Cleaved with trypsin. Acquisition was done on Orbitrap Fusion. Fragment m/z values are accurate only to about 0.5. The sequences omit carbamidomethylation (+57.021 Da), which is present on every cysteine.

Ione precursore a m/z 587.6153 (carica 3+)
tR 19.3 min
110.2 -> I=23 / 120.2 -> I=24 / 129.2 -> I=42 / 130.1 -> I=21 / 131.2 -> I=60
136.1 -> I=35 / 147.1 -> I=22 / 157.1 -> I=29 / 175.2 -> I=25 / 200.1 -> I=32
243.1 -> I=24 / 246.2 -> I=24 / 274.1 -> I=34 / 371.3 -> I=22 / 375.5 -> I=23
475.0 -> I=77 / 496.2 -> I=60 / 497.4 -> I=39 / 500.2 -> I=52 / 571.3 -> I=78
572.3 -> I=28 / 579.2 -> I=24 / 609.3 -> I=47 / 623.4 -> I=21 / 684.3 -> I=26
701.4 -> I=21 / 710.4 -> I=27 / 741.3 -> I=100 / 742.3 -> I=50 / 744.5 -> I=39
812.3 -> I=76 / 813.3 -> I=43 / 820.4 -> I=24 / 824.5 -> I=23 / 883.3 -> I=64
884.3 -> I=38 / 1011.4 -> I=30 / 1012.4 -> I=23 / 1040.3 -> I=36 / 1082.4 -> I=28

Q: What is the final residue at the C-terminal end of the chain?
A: R, that is, arginine.

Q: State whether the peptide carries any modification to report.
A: None.

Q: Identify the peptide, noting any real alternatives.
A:
1. LCGNAYAQAAGLAGHMR (confidence 0.99)

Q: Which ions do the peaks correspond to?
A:
741.3: y7
571.3: y5
475.0: b9(2+)
812.3: y8
883.3: y9
500.2: y4
742.3: y7 isotope
813.3: y8 isotope
744.5: y15(2+)
884.3: y9 isotope
136.1: imm(Y)
274.1: b2
1011.4: y10
157.1: y1-H2O or b3-H2O(2+)
1082.4: y11
572.3: y5 isotope
684.3: y6
175.2: y1
1012.4: y10 isotope
824.5: y16(2+)
371.3: y7(2+)
623.4: y12(2+)

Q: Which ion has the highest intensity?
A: The m/z 741.3 peak is y7, meaning the last 7 residues (GLAGHMR), charge 1+.